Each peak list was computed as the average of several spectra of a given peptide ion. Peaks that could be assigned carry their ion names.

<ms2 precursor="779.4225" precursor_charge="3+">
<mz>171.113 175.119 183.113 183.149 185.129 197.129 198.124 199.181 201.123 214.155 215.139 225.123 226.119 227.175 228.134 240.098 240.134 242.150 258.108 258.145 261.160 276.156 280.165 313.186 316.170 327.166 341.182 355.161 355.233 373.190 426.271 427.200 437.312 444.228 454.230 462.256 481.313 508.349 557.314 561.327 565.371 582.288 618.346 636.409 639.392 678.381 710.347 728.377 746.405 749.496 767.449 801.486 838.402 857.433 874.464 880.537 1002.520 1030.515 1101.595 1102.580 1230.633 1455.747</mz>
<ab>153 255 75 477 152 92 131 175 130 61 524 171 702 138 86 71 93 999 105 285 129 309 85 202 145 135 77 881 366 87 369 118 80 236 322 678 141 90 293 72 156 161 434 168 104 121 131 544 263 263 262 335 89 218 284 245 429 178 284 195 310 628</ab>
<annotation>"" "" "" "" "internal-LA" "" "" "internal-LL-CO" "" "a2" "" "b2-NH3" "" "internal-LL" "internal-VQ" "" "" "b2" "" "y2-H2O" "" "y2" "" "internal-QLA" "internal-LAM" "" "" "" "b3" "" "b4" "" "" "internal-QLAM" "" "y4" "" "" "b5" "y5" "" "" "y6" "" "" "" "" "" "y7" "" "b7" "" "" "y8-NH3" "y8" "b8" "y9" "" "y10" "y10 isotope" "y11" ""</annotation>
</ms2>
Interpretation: LQLAMPLLPQ[Deamidated]EVQQQGVSVEK, 98%
Mods: deamidation on Q10
Calculated monoisotopic mass: 2335.2457 Da
Intensity explained: 49%
Bonds covered: 15 of 20
From protein: Multidrug efflux pump subunit AcrB (acrB, P31224)
Taxon: Escherichia coli
Order taken from the database: L1-Q2, P6-L7, P9-Q10, S18-V19, E20-K21

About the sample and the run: The sample analysed here came from Escherichia coli. Peptides were fragmented with HCD.